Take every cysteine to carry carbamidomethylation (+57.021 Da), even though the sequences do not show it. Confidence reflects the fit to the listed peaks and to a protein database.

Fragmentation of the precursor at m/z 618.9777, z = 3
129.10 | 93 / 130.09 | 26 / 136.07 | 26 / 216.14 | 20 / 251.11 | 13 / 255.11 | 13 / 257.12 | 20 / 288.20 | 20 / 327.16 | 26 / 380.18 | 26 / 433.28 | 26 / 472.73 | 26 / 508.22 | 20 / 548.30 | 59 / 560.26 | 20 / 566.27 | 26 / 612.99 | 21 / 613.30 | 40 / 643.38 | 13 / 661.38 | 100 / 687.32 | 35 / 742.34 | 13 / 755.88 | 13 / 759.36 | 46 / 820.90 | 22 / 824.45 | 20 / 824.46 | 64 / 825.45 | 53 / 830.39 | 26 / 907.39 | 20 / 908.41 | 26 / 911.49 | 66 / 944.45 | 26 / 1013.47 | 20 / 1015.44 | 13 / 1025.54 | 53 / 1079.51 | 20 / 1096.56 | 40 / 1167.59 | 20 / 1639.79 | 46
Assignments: 433.28 y4, 548.30 y5 +D, 661.38 y6 +L, 824.45 y7 +Y, 911.49 y8 +S, 1025.54 y9 +N, 1096.56 y10 +A, 1167.59 y11 +A, 755.88 y14(2+) +SQQ, 1639.79 y15 +E, 560.26 b5, 759.36 b7 +QA, 380.18 b7(2+), 830.39 b8 +A, 944.45 b9 +N, 472.73 b9(2+), 129.10 y1-18, 643.38 y6-18, 327.16 b3-18, 742.34 b7-17, 1013.47 b10-18, 612.99 parent-18(3+), 613.30 parent-17(3+), 257.12 internal QQ
Ranked matches:
  SKESQQAANSYLDSAKK [very high]
Formula: C77H127N23O30
Theoretical neutral mass: 1853.9119 Da
Precursor mass error: -0.3 ppm
Explained intensity: 67%
Stretches of unproven order: S1-K2, S4-Q5, S14-K17

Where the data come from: Sample conditions: organism: Schwanniomyces etchellsii; strain: CECT 11406; material: yeast cells. Proteolysis was carried out with trypsin. Spectra were acquired on TripleTOF 6600+.